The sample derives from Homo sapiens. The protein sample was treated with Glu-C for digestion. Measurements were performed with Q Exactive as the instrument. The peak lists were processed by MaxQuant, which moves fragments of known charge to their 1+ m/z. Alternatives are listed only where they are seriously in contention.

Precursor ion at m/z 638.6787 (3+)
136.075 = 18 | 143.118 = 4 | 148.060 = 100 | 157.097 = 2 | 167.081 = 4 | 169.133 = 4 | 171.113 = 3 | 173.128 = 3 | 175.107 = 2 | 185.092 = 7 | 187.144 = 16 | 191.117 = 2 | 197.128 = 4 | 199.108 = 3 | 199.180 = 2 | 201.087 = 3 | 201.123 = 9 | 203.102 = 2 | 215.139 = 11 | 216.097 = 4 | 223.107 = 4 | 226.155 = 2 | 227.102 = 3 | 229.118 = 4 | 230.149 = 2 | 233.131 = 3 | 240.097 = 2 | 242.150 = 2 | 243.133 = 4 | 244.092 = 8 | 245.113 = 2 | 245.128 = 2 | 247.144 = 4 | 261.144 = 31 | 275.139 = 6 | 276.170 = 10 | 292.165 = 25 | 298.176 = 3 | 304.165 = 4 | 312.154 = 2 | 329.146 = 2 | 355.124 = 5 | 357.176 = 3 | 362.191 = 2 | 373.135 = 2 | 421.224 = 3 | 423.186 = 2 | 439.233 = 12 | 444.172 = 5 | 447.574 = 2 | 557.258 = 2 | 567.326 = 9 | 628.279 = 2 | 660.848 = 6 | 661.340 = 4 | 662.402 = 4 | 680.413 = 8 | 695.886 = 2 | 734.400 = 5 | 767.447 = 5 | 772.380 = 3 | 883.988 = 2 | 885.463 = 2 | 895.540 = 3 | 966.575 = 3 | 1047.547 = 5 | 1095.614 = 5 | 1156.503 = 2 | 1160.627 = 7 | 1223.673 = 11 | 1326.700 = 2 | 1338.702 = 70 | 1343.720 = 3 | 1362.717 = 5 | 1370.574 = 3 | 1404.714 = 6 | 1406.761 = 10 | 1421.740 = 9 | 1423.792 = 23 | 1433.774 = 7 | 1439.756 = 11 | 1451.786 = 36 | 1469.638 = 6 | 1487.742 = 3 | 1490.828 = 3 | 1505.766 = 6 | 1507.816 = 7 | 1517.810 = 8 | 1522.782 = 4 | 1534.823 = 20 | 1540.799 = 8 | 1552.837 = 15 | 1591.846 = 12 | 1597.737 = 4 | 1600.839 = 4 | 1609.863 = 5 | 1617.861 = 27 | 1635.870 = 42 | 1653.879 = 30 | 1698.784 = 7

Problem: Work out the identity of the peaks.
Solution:
ion	m/z
y1 +E	148.060
y2 +L	261.144
y3 +T	362.191
b2 +YK	292.165
b3 +F	439.233
b4 +K	567.326
b5 +L	680.413
b6 +S	767.447
b7 +K	895.540
b8 +A	966.575
b9 +E	1095.614
b10 +Q	1223.673
b11 +D	1338.702
b12 +I	1451.786
b13 +T	1552.837
b14 +T	1653.879
b15²⁺ +L	883.988
y2-H2O	243.133
b2-NH3	275.139
b3-H2O	421.224
b5-H2O	662.402
b11-H2O²⁺	660.848
b11-NH3²⁺	661.340
b12-H2O	1433.774
b13-H2O	1534.823
b14-H2O	1635.870
a12	1423.792
internal-LS-CO	173.128
internal-TT-CO	175.107
internal-TT-H2O	185.092
internal-IT-CO	187.144
internal-IT-H2O	197.128
internal-AE	201.087
internal-LS	201.123
internal-TT	203.102
internal-IT	215.139
internal-QD-CO	216.097
internal-DI	229.118
internal-QD	244.092
internal-KF	276.170
internal-AEQ	329.146
internal-EQD-H2O	355.124
internal-QDI	357.176
internal-EQD	373.135
internal-AEQD	444.172
immonium Y	136.075

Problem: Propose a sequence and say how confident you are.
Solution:
  YKFKLSKAEQDITTLE [99%]

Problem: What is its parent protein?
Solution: Leucine-rich repeat flightless-interacting protein 2 (LRRFIP2, Q9Y608), residues 633 to 648.

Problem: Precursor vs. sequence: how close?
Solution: Since the calculated m/z is 638.6788, the error works out to -0.2 ppm.

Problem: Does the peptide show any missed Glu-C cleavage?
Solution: After E9; 1 in total.

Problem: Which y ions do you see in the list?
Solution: y1, y2 and y3.